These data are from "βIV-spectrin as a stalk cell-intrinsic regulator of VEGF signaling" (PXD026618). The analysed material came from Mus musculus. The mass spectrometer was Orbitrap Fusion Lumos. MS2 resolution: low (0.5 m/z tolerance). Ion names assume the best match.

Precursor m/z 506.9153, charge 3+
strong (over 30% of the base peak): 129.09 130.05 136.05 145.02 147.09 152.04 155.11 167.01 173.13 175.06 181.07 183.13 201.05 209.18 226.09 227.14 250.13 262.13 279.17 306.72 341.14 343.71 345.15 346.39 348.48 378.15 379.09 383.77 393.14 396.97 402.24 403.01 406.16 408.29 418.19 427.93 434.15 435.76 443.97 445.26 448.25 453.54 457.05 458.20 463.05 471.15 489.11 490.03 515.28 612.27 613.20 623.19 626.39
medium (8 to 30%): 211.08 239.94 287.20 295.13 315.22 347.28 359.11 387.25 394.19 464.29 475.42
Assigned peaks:
ion	m/z
y4	458.20
b6 or y6	612.27
y3	345.15
y1	175.06
y5	515.28
b3	287.20
Call: ASQVEPQS(ph)PGLGLR
Conf.: 95%
Chemical formula: C61H104N19O24P
Theoretical neutral mass: 1517.7239 Da
Backbone bonds with an ion: 5 of 13
Protein match: Histone-lysine N-methyltransferase 2D (Kmt2d, Q6PDK2)
Precursor neutral mass: 1517.724 Da